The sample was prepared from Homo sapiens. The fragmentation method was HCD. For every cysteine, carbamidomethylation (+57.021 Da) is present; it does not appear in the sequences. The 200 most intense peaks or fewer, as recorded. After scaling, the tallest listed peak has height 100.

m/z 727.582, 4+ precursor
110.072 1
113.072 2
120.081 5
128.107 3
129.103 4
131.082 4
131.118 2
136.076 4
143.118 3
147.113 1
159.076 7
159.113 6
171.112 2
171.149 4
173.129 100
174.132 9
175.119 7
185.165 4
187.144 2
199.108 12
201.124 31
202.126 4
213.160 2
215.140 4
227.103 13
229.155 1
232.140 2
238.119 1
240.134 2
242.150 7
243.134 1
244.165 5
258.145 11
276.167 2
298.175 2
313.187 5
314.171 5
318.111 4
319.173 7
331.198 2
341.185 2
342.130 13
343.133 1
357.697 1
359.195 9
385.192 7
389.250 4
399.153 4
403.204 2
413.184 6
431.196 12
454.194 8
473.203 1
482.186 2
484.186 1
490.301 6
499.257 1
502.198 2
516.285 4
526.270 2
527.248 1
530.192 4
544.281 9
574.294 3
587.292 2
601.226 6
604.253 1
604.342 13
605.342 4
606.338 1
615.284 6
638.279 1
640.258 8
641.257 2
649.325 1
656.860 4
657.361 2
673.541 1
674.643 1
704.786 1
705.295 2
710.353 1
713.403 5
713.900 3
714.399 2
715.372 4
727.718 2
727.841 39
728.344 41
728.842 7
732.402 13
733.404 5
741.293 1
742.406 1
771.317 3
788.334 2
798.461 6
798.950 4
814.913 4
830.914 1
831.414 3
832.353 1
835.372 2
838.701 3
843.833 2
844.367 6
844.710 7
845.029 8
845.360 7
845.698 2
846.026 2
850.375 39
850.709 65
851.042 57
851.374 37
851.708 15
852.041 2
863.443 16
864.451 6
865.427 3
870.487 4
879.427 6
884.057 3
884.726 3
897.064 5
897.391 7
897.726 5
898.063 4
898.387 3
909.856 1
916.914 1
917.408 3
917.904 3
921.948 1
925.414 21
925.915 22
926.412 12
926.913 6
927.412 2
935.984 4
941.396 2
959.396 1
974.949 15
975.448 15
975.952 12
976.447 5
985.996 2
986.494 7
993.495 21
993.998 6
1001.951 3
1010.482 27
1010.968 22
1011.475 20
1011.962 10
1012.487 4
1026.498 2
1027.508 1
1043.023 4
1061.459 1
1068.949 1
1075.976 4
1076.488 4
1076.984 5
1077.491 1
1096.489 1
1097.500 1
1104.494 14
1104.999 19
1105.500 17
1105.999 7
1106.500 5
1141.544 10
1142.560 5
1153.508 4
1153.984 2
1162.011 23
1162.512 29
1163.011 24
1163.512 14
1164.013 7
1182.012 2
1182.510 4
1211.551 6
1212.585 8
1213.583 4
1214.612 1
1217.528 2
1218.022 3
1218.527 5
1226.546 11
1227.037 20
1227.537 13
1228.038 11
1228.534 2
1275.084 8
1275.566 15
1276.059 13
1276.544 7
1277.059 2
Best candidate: SLGTPEDGMAVCMFMQN(deam)TLTRFMRL
Reliability: possible
Close rivals: SLGTPEDGMAVCMFMQ(deam)NTLTRFMRL, possible
Positional isomers that this scan does not fully resolve.
Protein match: Ethylmalonyl-CoA decarboxylase (ECHDC1, Q9NTX5) | Residues: 122-146 | Protein's organism: Homo sapiens | Precursor neutral mass: 2906.299 Da
Peak annotations for the leading candidate: 925.414 y14 2+; 974.949 y15 2+; 1010.482 y16 2+; 1075.976 y17 2+; 1104.494 y18 2+; 1162.011 y19 2+; 1226.546 y20 2+; 1275.084 y21 2+; 850.375 y21 3+; 884.057 y22 3+; 201.124 b2; 258.145 b3; 359.195 b4; 959.396 b10; 916.914 y14-NH3 2+; 1001.951 y16-NH3 2+; 1153.508 y19-NH3 2+; 1217.528 y20-H2O 2+; 1218.022 y20-NH3 2+; 240.134 b3-H2O; 341.185 b4-H2O; 941.396 b10-H2O; 173.129 a2; 131.082 int GT-CO; 143.118 int LG-CO; 159.076 int GT; 171.112 int LG; 199.108 int TP; 227.103 int PE; 601.226 int PEDGMA; 120.081 immonium F; 174.132 a2 isotope; 202.126 b2 isotope; 850.709 y21 3+ isotope; 851.042 y21 3+ 2nd isotope; 851.374 y21 3+ 3rd isotope; 925.915 y14 2+ isotope; 926.412 y14 2+ 2nd isotope; 926.913 y14 2+ 3rd isotope; 975.448 y15 2+ isotope; 975.952 y15 2+ 2nd isotope; 976.447 y15 2+ 3rd isotope; 1104.999 y18 2+ isotope; 1105.500 y18 2+ 2nd isotope; 1105.999 y18 2+ 3rd isotope; 1162.512 y19 2+ isotope; 1163.011 y19 2+ 2nd isotope; 1163.512 y19 2+ 3rd isotope; 1218.527 y20-NH3 2+ isotope